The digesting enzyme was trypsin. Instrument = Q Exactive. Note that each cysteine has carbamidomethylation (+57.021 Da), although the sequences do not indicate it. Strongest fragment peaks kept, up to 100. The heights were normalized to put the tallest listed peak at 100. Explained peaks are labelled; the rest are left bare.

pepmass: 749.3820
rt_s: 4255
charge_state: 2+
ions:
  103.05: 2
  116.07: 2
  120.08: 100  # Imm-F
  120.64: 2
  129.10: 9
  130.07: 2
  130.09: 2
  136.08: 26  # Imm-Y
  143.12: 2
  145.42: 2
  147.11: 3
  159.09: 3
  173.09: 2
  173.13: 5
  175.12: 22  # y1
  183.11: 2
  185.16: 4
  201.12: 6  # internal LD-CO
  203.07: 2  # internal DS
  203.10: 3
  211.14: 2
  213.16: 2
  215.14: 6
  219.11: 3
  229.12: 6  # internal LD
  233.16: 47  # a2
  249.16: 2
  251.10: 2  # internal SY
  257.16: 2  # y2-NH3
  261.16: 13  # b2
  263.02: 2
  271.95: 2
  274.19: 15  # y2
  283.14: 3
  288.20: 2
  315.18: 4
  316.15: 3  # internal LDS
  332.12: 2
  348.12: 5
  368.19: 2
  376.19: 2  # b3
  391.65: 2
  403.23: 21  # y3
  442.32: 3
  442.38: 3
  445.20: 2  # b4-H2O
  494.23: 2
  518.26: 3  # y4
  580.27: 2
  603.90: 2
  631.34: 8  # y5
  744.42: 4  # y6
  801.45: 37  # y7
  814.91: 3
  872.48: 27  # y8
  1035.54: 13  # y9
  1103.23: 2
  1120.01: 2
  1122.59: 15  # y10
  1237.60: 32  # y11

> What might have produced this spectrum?
1. FLDSYAGILDEVR | 0.99